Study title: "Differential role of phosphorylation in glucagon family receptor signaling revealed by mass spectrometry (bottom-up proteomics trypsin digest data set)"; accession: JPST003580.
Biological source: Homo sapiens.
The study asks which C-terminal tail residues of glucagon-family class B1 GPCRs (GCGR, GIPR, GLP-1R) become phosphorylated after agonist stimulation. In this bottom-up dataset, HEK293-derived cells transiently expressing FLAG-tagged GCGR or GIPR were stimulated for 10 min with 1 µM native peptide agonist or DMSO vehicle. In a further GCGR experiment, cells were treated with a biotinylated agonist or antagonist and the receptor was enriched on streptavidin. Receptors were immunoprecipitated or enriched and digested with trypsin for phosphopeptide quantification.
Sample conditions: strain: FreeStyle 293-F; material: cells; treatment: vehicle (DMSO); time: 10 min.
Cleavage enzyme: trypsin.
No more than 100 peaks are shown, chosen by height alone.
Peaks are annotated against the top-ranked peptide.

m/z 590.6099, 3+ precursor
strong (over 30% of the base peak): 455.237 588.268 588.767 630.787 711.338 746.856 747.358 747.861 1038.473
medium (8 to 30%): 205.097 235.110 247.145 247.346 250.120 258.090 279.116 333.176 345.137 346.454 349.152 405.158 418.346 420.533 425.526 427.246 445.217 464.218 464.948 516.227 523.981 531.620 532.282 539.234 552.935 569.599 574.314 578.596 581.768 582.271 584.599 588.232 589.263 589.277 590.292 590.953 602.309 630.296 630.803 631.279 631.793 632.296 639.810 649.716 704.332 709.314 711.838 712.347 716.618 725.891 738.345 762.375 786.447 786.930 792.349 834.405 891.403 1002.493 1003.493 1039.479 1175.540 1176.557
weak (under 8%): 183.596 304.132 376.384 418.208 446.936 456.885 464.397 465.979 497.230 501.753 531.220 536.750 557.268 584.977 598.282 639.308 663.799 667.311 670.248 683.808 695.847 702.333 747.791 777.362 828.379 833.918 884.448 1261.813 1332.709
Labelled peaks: none made
Suggested sequence: no confident match
Observed mass: 1768.808 Da